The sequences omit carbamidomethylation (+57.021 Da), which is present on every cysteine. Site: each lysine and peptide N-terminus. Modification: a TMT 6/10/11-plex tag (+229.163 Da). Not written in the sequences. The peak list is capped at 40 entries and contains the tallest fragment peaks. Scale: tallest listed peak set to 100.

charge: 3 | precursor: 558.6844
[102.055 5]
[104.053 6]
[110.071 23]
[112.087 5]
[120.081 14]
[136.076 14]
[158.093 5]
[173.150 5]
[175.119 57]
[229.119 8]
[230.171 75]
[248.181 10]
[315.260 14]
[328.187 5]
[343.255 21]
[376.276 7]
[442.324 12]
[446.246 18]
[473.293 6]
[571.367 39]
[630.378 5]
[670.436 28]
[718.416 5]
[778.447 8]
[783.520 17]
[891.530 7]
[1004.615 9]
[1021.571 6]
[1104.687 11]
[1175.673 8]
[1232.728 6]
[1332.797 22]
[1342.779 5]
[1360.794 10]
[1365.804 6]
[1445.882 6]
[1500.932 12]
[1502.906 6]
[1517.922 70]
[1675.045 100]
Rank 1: IVEVLLMKDR (confidence 99%)
PTMs: only the fixed ones | Explained intensity: 47% | Bonds covered: 7 of 9 | Precursor neutral mass: 1673.031 Da
Fragment annotation:
[102.055 5] "Imm-E"
[104.053 6] "Imm-M"
[110.071 23] "?"
[112.087 5] "Imm-R-NH3"
[120.081 14] "?"
[136.076 14] "?"
[158.093 5] "y1-NH3"
[173.150 5] "?"
[175.119 57] "y1"
[229.119 8] "?"
[230.171 75] "whole tag"
[248.181 10] "?"
[315.260 14] "a1"
[328.187 5] "VEV internal"
[343.255 21] "b1"
[376.276 7] "?"
[442.324 12] "b2"
[446.246 18] "?"
[473.293 6] "?"
[571.367 39] "b3"
[630.378 5] "y3-NH3"
[670.436 28] "b4"
[718.416 5] "?"
[778.447 8] "y4"
[783.520 17] "b5"
[891.530 7] "y5"
[1004.615 9] "y6"
[1021.571 6] "?"
[1104.687 11] "?"
[1175.673 8] "?"
[1232.728 6] "y8"
[1332.797 22] "?"
[1342.779 5] "?"
[1360.794 10] "?"
[1365.804 6] "?"
[1445.882 6] "?"
[1500.932 12] "?"
[1502.906 6] "?"
[1517.922 70] "?"
[1675.045 100] "?"

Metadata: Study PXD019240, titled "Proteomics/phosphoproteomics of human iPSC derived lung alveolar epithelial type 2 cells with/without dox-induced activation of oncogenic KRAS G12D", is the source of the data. Source species: Homo sapiens. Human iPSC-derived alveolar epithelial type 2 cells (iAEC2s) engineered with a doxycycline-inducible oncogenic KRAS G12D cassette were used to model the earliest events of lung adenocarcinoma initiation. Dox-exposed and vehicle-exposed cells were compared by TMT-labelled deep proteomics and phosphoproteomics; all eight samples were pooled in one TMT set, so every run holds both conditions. Recorded for this sample: strain: iPSC line with NKX2-1 GFP and SFTPC tdTomato reporters; material: iPSC-derived alveolar epithelial type 2 cells; genotype: doxycycline-inducible KRAS G12D in AAVS1; extract: whole proteome; tmt mix: doxycycline vs vehicle. Peptides were generated by digestion with trypsin. What were the spectra measured on? Q Exactive HF-X. Fragments with a clear isotope pattern were recalculated as singly charged ions.